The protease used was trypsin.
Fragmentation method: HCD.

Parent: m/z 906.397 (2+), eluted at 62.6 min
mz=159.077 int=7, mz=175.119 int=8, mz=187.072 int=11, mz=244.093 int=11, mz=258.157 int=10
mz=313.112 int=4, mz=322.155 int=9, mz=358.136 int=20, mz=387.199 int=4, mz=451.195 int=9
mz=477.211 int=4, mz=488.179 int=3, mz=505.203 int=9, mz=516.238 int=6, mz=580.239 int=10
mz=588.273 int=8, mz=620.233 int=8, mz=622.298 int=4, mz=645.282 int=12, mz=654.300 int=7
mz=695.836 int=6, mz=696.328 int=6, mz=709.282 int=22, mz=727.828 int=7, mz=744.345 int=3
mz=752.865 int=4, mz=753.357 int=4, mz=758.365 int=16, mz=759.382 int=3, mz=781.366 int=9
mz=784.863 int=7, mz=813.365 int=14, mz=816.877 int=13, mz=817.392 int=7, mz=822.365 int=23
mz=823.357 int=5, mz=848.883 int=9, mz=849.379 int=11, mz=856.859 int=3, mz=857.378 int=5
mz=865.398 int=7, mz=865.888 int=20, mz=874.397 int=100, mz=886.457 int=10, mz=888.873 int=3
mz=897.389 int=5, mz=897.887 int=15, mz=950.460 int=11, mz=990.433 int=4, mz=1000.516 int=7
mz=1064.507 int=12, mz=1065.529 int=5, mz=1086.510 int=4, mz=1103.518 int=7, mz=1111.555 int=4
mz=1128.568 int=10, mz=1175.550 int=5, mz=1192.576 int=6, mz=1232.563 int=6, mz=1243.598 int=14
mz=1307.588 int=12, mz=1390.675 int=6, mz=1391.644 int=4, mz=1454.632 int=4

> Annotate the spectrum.
175.119	y1 +R
322.155	y2 +M[Oxidation]
451.195	y3 +E
580.239	y4 +E
709.282	y5 +E
822.365	y6 +L
950.460	y7 +K
1064.507	y8 +N
1192.576	y9 +Q
1307.588	y10 +D
654.300	y10^2+
727.828	y11^2+ +F
784.863	y12^2+ +N
813.365	y13^2+ +G
848.883	y14^2+ +A
187.072	b2 +DA
244.093	b3 +G
358.136	b4 +N
505.203	b5 +F
620.233	b6 +D
990.433	b9 +QNK
1103.518	b10 +L
1232.563	b11 +E
258.157	y2-CH4SO
387.199	y3-CH4SO
516.238	y4-CH4SO
645.282	y5-CH4SO
758.365	y6-CH4SO
1128.568	y9-CH4SO
1175.550	y9-NH3
588.273	y9-NH3^2+
1243.598	y10-CH4SO
622.298	y10-CH4SO^2+
695.836	y11-CH4SO^2+
781.366	y13-CH4SO^2+
488.179	b5-NH3
159.077	a2
477.211	a5
874.397	p-CH4SO^2+
897.389	p-H2O^2+
897.887	p-NH3^2+
849.379	y14^2+ 13C

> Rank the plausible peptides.
DAGNFDQNKLEEEM[Oxidation]R
Posterior probability: 99%

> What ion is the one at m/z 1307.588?
m/z 1307.588: y10, the last 10 residues (DQNKLEEEMR), charge 1+.